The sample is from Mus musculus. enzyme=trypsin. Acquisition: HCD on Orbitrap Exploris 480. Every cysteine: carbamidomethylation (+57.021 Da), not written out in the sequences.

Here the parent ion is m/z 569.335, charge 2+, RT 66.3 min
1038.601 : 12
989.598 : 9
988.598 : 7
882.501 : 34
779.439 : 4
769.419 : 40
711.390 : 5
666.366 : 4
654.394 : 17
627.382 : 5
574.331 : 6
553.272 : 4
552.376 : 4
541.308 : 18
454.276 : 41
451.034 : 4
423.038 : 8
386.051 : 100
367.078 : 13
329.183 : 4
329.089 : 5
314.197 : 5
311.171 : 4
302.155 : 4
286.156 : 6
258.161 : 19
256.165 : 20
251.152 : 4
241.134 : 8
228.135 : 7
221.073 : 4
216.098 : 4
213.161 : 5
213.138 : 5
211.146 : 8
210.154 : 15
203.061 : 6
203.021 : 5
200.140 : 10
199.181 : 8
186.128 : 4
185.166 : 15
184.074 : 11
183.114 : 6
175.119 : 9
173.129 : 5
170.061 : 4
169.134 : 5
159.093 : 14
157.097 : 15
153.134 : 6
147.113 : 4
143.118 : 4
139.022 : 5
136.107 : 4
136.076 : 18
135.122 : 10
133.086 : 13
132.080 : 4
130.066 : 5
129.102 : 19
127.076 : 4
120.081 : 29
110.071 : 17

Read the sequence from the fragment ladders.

Precursor m/z = 569.335, charge = 2+, neutral mass = 1136.655 Da.

Starting from water plus a proton (19.018), the y series reads from the C-terminus:
y1 153.134: +134.116 = K(+6.02)
y2 210.154: +57.020 = G
y4 454.276: +244.122 = a gap that fits F + P, or L/I + M (order open)
y5 541.308: +87.032 = S
y6 654.394: +113.086 = L/I
y7 769.419: +115.025 = D
y8 882.501: +113.082 = L/I
y? 1038.601: +156.100 = a gap that fits R, or G + V (order open)
Last y ion to MH+: 99.06 = V

From a start of one proton (1.007), the b ions read from the N-terminal end:
b? 157.097: +156.090 = a gap that fits R, or G + V (order open)
b? 256.165: +99.068 = V

From b 157.097, y 1038.601 and the neutral mass: 57.03 = G

Together the steps give VGVLDLS{244.122}GK[+6.0201], with each open stretch written as its mass. Read L as L or I.

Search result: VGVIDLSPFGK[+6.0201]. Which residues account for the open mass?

PF weighs 244.121, for the gap of 244.122.
Calculated mass 1136.654 Da; observed 1136.655 Da.

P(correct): 99%
Fragment matches: [(153.134, "y1 +K[+6.0201]"), (210.154, "y2 +G"), (454.276, "y4 +PF"), (541.308, "y5 +S"), (654.394, "y6 +L"), (769.419, "y7 +D"), (882.501, "y8 +I"), (1038.601, "y10 +GV"), (157.097, "b2 +VG"), (256.165, "b3 +V"), (135.122, "y1-H2O"), (136.107, "y1-NH3"), (129.102, "a2"), (120.081, "immonium F")]